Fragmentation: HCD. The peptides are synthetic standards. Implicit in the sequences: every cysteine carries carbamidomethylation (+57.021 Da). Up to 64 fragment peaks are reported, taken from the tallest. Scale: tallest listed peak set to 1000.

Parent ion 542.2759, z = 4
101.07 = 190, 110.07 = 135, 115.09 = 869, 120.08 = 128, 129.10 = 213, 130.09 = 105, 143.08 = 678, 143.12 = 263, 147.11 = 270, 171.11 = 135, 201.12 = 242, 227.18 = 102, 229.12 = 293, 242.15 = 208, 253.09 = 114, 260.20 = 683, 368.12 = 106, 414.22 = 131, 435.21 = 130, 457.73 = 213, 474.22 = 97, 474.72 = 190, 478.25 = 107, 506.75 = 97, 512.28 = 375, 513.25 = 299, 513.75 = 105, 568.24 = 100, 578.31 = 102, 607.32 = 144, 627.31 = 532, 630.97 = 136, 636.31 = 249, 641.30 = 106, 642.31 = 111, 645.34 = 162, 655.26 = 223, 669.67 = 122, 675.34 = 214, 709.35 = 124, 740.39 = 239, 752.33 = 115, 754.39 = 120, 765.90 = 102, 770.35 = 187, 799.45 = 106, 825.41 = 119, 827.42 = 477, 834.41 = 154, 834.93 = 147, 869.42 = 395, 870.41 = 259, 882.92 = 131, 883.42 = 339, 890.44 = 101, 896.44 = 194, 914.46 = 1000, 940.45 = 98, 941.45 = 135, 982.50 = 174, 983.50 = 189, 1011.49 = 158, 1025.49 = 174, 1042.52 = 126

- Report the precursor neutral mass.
  It is 2165.074 Da, since (m/z − 1.00728) × 4 gives that value.

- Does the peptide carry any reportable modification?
  No, nothing to report.

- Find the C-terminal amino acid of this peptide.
  Lysine (K)

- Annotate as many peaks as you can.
  147.11 -> y1 | 260.20 -> y2 | 512.28 -> y4 | 627.31 -> y5 | 740.39 -> y6 | 827.42 -> y7 | 414.22 -> y7++ | 914.46 -> y8 | 457.73 -> y8++ | 1042.52 -> y9 | 578.31 -> y10++ | 709.35 -> y12++ | 765.90 -> y13++ | 834.41 -> y14++ | 642.31 -> y16+++ | 675.34 -> y17+++ | 143.08 -> b2 | 242.15 -> b3 | 636.31 -> b6 | 1011.49 -> b9 | 896.44 -> b16++ | 129.10 -> y1-H2O | 130.09 -> y1-NH3 | 1025.49 -> y9-NH3 | 513.25 -> y9-NH3++ | 825.41 -> y14-H2O++ | 115.09 -> a2 | 983.50 -> a9 | 143.12 -> int(AV-CO) | 171.11 -> int(AV) | 201.12 -> int(SI) | 229.12 -> int(VE) | 253.09 -> int(DH) | 368.12 -> int(DHD) | 101.07 -> Imm-Q | 110.07 -> Imm-H | 120.08 -> Imm-F

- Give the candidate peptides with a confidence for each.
  1. AAVEQHLFDLQSSIDHDLK (99%)